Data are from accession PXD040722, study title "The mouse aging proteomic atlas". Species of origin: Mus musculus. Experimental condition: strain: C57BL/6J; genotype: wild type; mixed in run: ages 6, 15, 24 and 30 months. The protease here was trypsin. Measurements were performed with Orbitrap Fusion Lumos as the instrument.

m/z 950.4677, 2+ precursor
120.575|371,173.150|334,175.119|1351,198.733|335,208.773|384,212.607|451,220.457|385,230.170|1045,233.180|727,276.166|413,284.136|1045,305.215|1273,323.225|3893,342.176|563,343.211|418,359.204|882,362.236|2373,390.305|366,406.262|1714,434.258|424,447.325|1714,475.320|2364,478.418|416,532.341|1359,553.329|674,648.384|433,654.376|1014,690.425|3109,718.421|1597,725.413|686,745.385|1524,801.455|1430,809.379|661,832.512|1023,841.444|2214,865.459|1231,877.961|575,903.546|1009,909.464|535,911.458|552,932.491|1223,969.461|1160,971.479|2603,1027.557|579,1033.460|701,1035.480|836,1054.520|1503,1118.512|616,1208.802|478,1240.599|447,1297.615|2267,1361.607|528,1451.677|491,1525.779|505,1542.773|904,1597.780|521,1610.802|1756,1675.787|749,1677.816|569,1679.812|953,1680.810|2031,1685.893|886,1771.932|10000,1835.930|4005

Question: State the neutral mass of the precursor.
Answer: Applying (m/z − 1.00728) × 2 yields 1898.921 Da.

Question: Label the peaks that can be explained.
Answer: y_1 = 175.119; y_2 = 276.166; y_7 = 809.379; y_9 = 1035.480; b_1 = 362.236; b_2 = 475.320; b_3 = 532.341; b_4 = 718.421; b_5 = 865.459; y_3-64 = 359.204; y_7-64 = 745.385; y_9-64 = 971.479; y_10-64 = 1118.512; y_12-64 = 1361.607; b_5-64 = 801.455; b_7-64 = 1027.557; a_2 = 447.325; a_4 = 690.425; intact tag = 305.215

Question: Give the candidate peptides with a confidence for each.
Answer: (+304.21)-GIGWM(+15.99)PEGSIEM(+15.99)TR (99%)